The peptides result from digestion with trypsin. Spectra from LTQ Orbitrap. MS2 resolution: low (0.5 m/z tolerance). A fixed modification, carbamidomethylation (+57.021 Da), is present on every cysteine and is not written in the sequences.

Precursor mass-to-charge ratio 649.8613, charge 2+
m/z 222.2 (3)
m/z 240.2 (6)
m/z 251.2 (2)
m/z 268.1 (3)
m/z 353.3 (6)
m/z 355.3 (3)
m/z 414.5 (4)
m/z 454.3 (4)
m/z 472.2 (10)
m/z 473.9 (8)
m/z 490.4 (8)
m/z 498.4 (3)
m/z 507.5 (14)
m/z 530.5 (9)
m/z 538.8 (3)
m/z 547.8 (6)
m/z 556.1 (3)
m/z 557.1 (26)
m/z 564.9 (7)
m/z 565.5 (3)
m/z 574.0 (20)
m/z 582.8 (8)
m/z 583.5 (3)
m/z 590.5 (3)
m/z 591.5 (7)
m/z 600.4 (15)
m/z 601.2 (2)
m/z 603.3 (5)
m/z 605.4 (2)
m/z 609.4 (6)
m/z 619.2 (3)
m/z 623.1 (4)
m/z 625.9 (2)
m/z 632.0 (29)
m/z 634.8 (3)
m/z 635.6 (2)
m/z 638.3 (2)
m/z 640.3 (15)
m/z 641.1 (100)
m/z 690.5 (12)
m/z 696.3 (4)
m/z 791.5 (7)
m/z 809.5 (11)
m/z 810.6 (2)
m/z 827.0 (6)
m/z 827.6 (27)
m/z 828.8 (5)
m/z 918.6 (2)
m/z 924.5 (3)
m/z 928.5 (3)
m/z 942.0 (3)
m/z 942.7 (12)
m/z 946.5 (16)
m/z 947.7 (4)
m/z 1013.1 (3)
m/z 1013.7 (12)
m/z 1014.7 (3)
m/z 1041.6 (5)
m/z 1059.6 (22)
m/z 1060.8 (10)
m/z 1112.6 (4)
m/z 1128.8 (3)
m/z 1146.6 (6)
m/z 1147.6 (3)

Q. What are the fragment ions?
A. 240.2 y2, 353.3 y3, 490.4 y4, 690.5 y6, 827.6 y7, 942.7 y8, 1013.7 y9, 507.5 y9++, 1112.6 y10, 557.1 y10++, 600.4 y11++, 472.2 b5, 609.4 b6, 696.3 b7, 809.5 b8, 946.5 b9, 473.9 b9++, 1059.6 b10, 530.5 b10++, 1146.6 b11, 574.0 b11++, 222.2 y2-H2O, 924.5 y8-H2O, 454.3 b5-H2O, 791.5 b8-H2O, 928.5 b9-H2O, 1041.6 b10-H2O, 641.1 precursor-H2O++, 828.8 y7 13C, 947.7 b9 13C, 1014.7 y9 13C, 1060.8 b10 13C, 1147.6 b11 13C

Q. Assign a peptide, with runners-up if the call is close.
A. VSVADHSLHLSK[+6.0201] (99%)

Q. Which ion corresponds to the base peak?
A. m/z: 641.1 | Ion: precursor-H2O++ | Description: the whole peptide after loss of water

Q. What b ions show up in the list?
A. b5, b6, b7, b8, b9, b10 and b11.